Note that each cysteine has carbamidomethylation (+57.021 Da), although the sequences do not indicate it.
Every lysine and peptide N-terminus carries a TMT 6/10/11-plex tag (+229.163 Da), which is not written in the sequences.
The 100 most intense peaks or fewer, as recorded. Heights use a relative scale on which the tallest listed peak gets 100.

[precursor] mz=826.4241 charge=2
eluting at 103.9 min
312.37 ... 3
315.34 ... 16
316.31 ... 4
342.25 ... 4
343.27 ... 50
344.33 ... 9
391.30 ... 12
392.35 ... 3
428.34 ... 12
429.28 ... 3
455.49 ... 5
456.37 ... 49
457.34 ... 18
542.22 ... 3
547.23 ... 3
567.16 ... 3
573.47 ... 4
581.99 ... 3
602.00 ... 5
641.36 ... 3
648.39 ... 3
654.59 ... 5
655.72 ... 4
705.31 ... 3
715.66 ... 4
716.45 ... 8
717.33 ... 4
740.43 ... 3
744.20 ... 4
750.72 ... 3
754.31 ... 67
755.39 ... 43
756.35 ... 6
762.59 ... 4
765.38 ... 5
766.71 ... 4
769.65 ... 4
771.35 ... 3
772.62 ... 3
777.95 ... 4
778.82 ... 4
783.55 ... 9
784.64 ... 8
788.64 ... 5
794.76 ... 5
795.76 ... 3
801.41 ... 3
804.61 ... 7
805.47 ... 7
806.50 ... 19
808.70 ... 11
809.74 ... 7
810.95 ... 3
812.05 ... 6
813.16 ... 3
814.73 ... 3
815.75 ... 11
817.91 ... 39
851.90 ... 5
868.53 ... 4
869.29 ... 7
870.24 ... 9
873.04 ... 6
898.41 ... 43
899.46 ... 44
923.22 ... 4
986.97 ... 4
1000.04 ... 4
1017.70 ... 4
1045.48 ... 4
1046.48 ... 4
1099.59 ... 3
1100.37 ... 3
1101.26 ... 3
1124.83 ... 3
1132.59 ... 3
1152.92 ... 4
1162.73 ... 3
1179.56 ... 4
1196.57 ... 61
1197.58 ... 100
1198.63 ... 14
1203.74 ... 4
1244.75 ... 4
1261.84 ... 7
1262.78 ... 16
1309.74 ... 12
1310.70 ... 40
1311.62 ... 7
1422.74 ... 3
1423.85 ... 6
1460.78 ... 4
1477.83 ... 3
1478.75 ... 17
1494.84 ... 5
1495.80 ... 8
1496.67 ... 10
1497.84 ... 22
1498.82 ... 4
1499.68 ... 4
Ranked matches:
1. LLPTEDFSESER [0.99]
Mods: only the fixed ones; Molecular formula: C69[13C]4H115N16[15N]O26; Calculated monoisotopic mass: 1650.8304 Da; Precursor error: +2.0 ppm; Bond coverage: 10 of 11; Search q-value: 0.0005; Source protein: E3 ubiquitin-protein ligase (PAPYR_2311, A0ABQ8UQ38); Neutral mass: 1650.834 Da; Residues whose order the peaks leave open: S10-E11
Identified fragments: a1 (315.34), b1 (343.27), y3 (391.30), y3+i (392.35), a2 (428.34), b2 (456.37), b2+i (457.34), b4 (654.59), y6 (754.31), b5-18 (765.38), b5 (783.55), precursor-18^2 (817.91), y7 (869.29), b6 (898.41), b7 (1045.48), y9 (1099.59), b8 (1132.59), y10-17 (1179.56), y10 (1196.57), b9 (1261.84), y11 (1309.74), b11 (1477.83)

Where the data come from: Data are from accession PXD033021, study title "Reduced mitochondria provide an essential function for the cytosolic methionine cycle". The sample was obtained from Paratrimastix pyriformis. Recorded for this sample: material: cells; tmt channels: differential centrifugation subcellular fractions (LOPIT). Proteins were subjected to digestion with trypsin. Which instrument and fragmentation? Orbitrap Fusion and CID. Low-resolution MS/MS; allow 0.5 m/z on fragment masses.